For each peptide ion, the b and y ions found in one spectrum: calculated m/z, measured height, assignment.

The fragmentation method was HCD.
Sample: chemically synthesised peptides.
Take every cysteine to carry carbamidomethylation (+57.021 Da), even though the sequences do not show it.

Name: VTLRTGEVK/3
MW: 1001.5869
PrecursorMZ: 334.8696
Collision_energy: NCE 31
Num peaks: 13
147.113 100 y1
201.123 7 b2
246.181 66 y2
314.692 2 b6++
345.201 3 y6++
401.743 35 y7++
432.245 3 y4
452.267 87 y8++
533.293 8 y5
628.378 11 b6
689.394 8 y6
757.420 30 b7
802.478 3 y7

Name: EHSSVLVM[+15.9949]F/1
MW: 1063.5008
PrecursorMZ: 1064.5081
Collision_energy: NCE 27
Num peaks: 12
267.109 17 b2
313.122 14 y2
354.141 8 b3
412.190 9 y3
441.173 11 b4
525.274 8 y4
540.241 43 b5
624.343 7 y5
653.325 90 b6
752.394 100 b7
798.407 5 y7
899.429 30 b8

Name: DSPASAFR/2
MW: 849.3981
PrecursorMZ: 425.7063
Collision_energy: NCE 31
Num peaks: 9
175.119 15 y1
203.066 12 b2
322.187 5 y2
324.677 100 y6++
368.193 2 y7++
393.224 12 y3
480.257 88 y4
551.294 92 y5
648.346 67 y6

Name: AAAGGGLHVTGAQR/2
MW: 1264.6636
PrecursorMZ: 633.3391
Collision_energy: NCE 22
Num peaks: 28
143.081 4 b2
175.119 11 y1
214.119 3 b3
271.140 2 b4
303.178 8 y2
328.162 2 b5
384.709 7 y7++
385.183 10 b6
431.236 16 y4
441.251 4 y8++
469.762 9 y9++
498.267 39 b7
526.783 51 y11++
532.284 61 y5
562.302 100 y12++
597.821 15 y13++
631.352 40 y6
635.326 40 b8
734.394 46 b9
768.411 75 y7
835.442 15 b10
881.495 10 y8
938.517 9 y9
963.501 3 b12
995.538 11 y10
1052.560 9 y11
1091.559 10 b13
1123.597 3 y12

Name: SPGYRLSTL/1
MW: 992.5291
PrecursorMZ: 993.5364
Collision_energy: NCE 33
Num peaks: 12
185.092 13 b2
233.150 5 y2
242.114 21 b3
405.177 21 b4
561.278 100 b5
589.367 14 y5
674.362 19 b6
752.430 8 y6
761.394 12 b7
809.452 45 y7
862.442 50 b8
906.504 24 y8

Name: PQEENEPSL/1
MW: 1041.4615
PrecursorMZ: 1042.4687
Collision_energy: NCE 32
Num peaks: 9
219.134 11 y2
226.119 75 b2
316.187 59 y3
355.161 65 b3
484.204 65 b4
598.247 50 b5
727.289 100 b6
824.342 5 b7
911.374 7 b8

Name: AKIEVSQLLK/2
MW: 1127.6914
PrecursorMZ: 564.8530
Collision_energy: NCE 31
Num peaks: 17
147.113 39 y1
200.139 69 b2
260.197 14 y2
313.223 22 b3
373.281 6 y3
442.266 8 b4
465.287 2 y8++
501.340 3 y4
529.334 28 y9++
541.334 8 b5
588.372 21 y5
687.440 26 y6
756.425 8 b7
816.483 64 y7
869.509 9 b8
929.567 100 y8
982.593 4 b9

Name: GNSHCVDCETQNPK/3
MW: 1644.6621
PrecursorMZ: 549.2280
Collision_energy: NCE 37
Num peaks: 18
147.113 16 y1
172.072 12 b2
244.166 99 y2
294.161 3 y5++
358.208 45 y3
385.648 7 b7++
396.163 20 b4
438.698 1 y7++
486.267 25 y4
556.193 25 b5
587.315 100 y5
655.262 23 b6
716.357 44 y6
770.289 36 b7
876.388 19 y7
930.319 7 b8
991.415 8 y8
1059.362 3 b9

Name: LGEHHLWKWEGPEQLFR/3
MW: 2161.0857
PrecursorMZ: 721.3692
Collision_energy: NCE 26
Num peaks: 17
437.214 14 b4
501.269 29 b8++
574.273 14 b5
581.288 14 y9++
594.309 43 b9++
645.336 29 y10++
658.830 86 b10++
687.357 57 b6
738.375 14 y11++
789.425 29 y6
794.917 14 y12++
846.447 100 y7
863.447 29 y13++
873.437 29 b7
975.489 43 y8
1001.532 14 b8
1161.569 29 y9